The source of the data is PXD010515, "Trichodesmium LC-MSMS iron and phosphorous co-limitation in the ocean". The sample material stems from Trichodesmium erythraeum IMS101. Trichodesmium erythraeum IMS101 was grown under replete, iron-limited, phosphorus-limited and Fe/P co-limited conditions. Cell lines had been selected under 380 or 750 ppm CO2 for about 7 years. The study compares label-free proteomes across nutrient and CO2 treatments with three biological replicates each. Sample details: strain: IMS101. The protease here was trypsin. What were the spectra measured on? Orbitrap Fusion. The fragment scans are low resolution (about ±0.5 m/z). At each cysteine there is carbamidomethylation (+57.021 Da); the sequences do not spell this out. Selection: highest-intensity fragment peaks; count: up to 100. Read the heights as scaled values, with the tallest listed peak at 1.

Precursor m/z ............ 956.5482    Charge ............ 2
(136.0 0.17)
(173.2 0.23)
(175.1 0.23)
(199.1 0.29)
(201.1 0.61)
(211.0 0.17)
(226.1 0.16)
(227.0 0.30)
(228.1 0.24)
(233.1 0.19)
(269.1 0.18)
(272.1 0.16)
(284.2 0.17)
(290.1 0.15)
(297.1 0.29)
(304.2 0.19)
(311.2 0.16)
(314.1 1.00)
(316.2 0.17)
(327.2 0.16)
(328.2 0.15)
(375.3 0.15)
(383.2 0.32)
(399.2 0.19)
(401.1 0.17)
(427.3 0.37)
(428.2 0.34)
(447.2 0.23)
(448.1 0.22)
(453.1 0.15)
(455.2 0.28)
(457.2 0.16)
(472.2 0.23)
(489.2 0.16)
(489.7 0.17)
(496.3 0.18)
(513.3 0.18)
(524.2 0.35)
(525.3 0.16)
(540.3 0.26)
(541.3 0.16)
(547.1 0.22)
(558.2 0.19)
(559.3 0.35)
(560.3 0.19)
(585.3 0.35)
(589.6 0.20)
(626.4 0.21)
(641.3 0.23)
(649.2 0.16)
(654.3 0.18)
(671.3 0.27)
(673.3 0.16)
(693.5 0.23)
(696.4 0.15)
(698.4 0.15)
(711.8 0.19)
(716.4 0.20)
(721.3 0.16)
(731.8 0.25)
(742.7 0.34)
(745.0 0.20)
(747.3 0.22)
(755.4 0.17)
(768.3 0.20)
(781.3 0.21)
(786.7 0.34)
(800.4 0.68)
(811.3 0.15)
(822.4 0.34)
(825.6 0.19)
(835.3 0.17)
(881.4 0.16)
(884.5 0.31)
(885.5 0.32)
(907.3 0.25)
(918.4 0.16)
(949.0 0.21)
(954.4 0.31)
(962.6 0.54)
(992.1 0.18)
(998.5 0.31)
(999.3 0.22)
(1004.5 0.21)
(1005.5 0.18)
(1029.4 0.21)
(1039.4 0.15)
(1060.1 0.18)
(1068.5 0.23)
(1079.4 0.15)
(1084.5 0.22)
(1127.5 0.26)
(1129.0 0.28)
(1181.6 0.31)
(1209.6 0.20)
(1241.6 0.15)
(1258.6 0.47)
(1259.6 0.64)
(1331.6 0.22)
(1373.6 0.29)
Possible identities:
- SLIIINPYNPAQVQTLK	99%
Modifications: none
Chemical formula: C88H146N22O25
Mass error: -0.6 ppm
Explained intensity: 23%
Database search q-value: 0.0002
Protein match: DUF4351 domain-containing protein (Tery_0766, Q117Y1)
Protein's organism: Trichodesmium erythraeum
Observed mass: 1911.082 Da
Order not shown by the fragments: S1-L2, P7-Y8, P10-A11, Q12-V13, Q14-K17
Fragment assignments:
* 136.0 = imm. Y
* 201.1 = b2
* 314.1 = b3
* 399.2 = a4
* 427.3 = b4
* 472.2 = y4-NH3
* 489.2 = y4
* 540.3 = b5
* 626.4 = a6
* 654.3 = b6
* 698.4 = y6-H2O
* 716.4 = y6
* 800.4 = y14++
* 884.5 = y8
* 998.5 = y9
* 999.3 = y9 iso1
* 1258.6 = y11